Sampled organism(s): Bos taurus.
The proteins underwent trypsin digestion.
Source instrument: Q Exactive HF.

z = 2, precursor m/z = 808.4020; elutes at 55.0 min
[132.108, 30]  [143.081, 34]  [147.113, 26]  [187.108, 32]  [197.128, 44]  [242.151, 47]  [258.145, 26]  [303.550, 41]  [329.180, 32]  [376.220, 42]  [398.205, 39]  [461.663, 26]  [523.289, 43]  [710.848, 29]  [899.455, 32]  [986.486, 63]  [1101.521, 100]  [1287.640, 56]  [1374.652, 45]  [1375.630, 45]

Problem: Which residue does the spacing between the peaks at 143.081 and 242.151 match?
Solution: A residue mass of 99.068, that of valine (V), matches the observed gap of 99.070.

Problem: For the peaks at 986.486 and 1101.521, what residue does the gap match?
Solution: The gap comes to 115.035. The residue that fits is aspartate (D), residue mass 115.027.

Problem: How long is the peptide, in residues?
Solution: Residues: 15.

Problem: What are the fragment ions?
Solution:
* 147.113 = y1
* 376.220 = y3
* 523.289 = y4
* 899.455 = y7
* 986.486 = y8
* 1101.521 = y9
* 1287.640 = y11
* 1374.652 = y12
* 143.081 = b2
* 242.151 = b3
* 329.180 = b4
* 258.145 = y2-NH3
* 398.205 = b5-H2O
* 187.108 = internal VS

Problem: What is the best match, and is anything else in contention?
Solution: AAVSSVDSFTQFTQK, probability 99%

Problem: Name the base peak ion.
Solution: Assignment for m/z 1101.521: y9, i.e. the last 9 residues (DSFTQFTQK), charge 1+.

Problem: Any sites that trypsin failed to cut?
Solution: None present.